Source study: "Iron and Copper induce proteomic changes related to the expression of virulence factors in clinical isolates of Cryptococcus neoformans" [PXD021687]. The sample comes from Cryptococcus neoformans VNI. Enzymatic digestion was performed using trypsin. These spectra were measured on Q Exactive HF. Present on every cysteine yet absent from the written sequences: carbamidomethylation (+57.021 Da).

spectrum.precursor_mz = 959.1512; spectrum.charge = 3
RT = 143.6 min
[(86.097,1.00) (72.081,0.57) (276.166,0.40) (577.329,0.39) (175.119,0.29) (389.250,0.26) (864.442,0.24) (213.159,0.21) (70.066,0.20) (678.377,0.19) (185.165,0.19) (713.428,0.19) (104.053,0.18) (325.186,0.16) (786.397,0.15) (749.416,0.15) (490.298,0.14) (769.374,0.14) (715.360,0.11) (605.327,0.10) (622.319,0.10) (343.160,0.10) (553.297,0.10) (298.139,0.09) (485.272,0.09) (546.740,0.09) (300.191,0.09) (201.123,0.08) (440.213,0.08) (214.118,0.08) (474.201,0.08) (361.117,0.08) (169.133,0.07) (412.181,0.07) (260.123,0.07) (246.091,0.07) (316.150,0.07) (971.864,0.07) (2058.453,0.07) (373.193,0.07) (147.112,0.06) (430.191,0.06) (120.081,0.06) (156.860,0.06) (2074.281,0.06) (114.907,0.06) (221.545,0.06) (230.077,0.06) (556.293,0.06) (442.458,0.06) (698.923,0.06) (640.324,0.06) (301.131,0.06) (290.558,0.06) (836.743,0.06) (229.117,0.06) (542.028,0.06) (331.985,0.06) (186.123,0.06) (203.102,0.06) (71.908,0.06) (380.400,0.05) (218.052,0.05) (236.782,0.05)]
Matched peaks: 175.119 (y1+ +R); 276.166 (y2+ +T); 389.250 (y3+ +L); 490.298 (y4+ +T); 577.329 (y5+ +S); 678.377 (y6+ +T); 749.416 (y7+ +A); 864.442 (y8+ +D); 769.374 (y14++); 213.159 (b2+ +VL); 300.191 (b3+ +S); 485.272 (b5+ +AN); 715.360 (b7+ +TE); 786.397 (b8+ +A); 186.123 (y3-H2O++); 185.165 (a2+); 201.123 (LS internal); 214.118 (NV internal); 229.117 (VE internal); 230.077 (ND internal); 246.091 (MN internal); 260.123 (ATS internal); 298.139 (EAP internal); 316.150 (VES internal); 325.186 (PIN internal); 343.160 (NVE internal); 361.117 (MND internal); 430.191 (NVES internal); 474.201 (LMND internal); 553.297 (PINVE internal); 640.324 (PINVES internal); 70.066 (imm P); 72.081 (imm V); 86.097 (imm L/I); 104.053 (imm M)
Potential peptides:
- VLSANTEAPINVESLMNDIDATSTLTR (near certain, 99%)
Modifications: none
Calculated monoisotopic mass: 2874.4281 Da
Intensity explained: 76%
Backbone bonds with an ion: 14 of 26
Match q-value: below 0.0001
From protein: Heat shock 70kDa protein 4 (CNAG_06208, J9W2T4)
Protein's organism: Cryptococcus neoformans
Residues the ladder does not order: V1-L2, A4-N5, T6-E7, P9-E13, S14-I19